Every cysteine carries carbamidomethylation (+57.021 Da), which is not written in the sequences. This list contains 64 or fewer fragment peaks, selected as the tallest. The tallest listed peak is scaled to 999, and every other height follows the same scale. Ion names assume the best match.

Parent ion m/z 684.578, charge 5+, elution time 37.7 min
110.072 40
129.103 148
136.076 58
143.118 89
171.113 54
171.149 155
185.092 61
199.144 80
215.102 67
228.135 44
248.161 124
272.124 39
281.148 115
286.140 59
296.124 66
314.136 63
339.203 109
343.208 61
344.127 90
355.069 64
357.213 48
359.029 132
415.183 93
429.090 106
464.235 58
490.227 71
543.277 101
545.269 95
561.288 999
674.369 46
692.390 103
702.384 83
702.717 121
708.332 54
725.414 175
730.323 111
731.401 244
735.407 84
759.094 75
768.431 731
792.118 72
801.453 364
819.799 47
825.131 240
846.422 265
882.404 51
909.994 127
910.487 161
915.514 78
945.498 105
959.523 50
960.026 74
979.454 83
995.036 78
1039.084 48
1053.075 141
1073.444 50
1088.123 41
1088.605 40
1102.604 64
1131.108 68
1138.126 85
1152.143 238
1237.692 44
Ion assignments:
248.161 → y2
464.235 → y4
561.288 → y5
281.148 → y5²⁺
674.369 → y6
731.401 → y7
846.422 → y8
945.498 → y9
199.144 → b2
357.213 → b4
692.390 → b18³⁺
725.414 → b19³⁺
1152.143 → b20²⁺
768.431 → b20³⁺
801.453 → b21³⁺
825.131 → b22³⁺
915.514 → b25³⁺
129.103 → y1-H2O
543.277 → y5-H2O
339.203 → b4-H2O
171.149 → a2
143.118 → VA-CO internal
171.113 → VA internal
185.092 → PS internal
215.102 → VD internal
228.135 → IN internal
272.124 → VDG internal
286.140 → AVD internal
296.124 → PSE-H2O internal
314.136 → PSE internal
415.183 → PSET internal
110.072 → H immonium
136.076 → Y immonium
Best hit: VVSAKPKVHNRQPRINSYVEVAVDGLPSETK with an M+1 precursor [good]
Modifications: none | Chemical formula: C150H249N45O46 | Calculated monoisotopic mass: 3416.8528 Da | Matched intensity: 68% | Backbone bonds with an ion: 13 of 30 | Protein: NEDD4-like E3 ubiquitin-protein ligase WWP2 (WWP2, O00308) | Precursor neutral mass: 3417.854 Da (M+1 peak) | Stretches of unproven order: S3-A4, K5-Y18, S28-E29, T30-K31

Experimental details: This one is from Homo sapiens. Peptides were produced with trypsin as the protease. Ions fragmented via HCD.